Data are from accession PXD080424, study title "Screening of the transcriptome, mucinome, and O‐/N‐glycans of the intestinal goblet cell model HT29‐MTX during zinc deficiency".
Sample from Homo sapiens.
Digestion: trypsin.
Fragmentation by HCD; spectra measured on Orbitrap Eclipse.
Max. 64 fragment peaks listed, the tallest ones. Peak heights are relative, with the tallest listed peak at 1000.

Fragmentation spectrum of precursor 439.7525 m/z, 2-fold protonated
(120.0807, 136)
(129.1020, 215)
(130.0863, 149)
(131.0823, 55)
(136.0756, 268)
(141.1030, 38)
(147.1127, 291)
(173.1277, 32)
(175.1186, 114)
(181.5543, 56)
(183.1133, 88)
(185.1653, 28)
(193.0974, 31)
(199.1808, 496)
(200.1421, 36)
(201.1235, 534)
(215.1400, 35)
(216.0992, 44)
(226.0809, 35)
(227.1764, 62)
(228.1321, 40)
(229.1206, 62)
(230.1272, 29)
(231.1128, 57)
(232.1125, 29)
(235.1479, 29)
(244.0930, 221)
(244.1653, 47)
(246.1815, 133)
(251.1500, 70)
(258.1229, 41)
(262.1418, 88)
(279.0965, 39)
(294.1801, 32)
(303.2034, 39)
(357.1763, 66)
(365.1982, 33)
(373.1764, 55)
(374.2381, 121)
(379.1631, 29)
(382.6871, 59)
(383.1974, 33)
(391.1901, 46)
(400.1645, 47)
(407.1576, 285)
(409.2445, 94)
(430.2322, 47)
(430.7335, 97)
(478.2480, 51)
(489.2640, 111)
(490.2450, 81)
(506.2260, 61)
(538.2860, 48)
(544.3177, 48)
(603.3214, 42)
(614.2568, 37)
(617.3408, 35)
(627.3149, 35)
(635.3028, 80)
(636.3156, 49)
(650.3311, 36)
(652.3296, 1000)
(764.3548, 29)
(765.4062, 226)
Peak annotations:
120.0807	imm. F
129.1020	y1-H2O+
130.0863	y1-NH3+
147.1127	y1+
199.1808	a2+
227.1764	b2+
303.2034	y3+
374.2381	b3+
489.2640	b4+
635.3028	y6-NH3+
652.3296	y6+
765.4062	y7+
Assignment: IIFDSVGK (confidence 98%)
Modifications: none; Formula: C41H67N9O12; Calculated mass: 877.4909 Da; Precursor mass error: -0.5 ppm; Explained intensity: 44%; Bonds covered: 6 of 7; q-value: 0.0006; Protein match: Urocortin (UCN, P55089); Organism: Homo sapiens; Order taken from the database: V6-G7